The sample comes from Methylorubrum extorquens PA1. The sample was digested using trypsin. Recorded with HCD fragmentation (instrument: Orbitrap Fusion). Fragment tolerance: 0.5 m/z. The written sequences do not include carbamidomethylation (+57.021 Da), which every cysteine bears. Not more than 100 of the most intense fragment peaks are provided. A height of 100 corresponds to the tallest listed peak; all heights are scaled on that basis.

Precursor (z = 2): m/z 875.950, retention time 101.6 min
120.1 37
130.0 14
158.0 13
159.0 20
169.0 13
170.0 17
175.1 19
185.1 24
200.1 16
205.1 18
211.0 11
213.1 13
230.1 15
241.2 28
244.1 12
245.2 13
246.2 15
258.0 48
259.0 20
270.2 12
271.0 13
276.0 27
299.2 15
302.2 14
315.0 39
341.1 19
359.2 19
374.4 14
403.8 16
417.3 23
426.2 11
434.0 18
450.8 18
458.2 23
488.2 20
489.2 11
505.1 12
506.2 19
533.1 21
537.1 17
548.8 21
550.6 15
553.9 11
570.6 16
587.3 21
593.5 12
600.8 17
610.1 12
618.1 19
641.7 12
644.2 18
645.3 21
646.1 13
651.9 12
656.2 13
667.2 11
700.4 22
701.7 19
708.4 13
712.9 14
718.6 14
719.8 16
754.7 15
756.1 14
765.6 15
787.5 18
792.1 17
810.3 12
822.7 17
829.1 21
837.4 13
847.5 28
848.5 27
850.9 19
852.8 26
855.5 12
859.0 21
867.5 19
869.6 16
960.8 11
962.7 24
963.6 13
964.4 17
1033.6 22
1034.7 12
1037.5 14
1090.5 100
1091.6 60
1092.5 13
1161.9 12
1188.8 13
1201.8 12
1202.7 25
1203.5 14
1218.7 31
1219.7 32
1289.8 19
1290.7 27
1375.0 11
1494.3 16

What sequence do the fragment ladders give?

Neutral precursor mass: 1749.885 Da, from m/z 875.950 at charge 2+.

y series, reading in from the C-terminus, initial value water plus a proton (19.018):
y1 175.1: +156.1 = R
y2 246.2: +71.1 = A
y3 359.2: +113.0 = L/I
y4 458.2: +99.0 = V
y5 587.3: +129.1 = E
y6 700.4: +113.1 = L/I
y7 847.5: +147.1 = F
y 1033.6: +186.1 = perhaps W, or A + D, or E + G, or S + V (order unknown)
y 1090.5: +56.9 = G
y 1218.7: +128.2 = K/Q
y 1289.8: +71.1 = A
Remaining mass between the last y ion and MH+: 461.1 = residues not identified by this step

b-ion ladder, read starting at the N-terminus, from a single proton (1.007):
b2 258.0: +257.0 = perhaps A + W, or C(+57.02) + P, or E + K/Q, or R + T (order unknown)
b3 315.0: +57.0 = G
b5 533.1: +218.1 = perhaps A + F, or A + M(+15.99), or M + S (order unknown)

Joining the ladders at b 315.0 and y 1289.8: 147.1 = F

From these steps alone: <gap 257.0>GFA(K/Q)G<gap 186.1>FLEVLAR. L stands for leucine or isoleucine, which have the same mass.

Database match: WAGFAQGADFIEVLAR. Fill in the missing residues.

WA accounts for the 257.0 gap (calc. 257.116).
AD accounts for the 186.1 gap (calc. 186.064).
Peptide mass: 1749.884 Da (calculated).

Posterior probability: 99%
Peak identities: immonium F at 120.1 | y1-NH3 at 158.0 | y1 at 175.1 | a2 at 230.1 | y2 at 246.2 | b2 at 258.0 | b3 at 315.0 | y3 at 359.2 | y4 at 458.2 | a5 at 505.1 | b5 at 533.1 | y5 at 587.3 | b6-NH3 at 644.2 | y12^2 at 645.3 | y6 at 700.4 | y7 at 847.5 | y9 at 1033.6 | y9+i at 1034.7 | y10 at 1090.5 | y10+i at 1091.6 | y11 at 1218.7 | y12 at 1289.8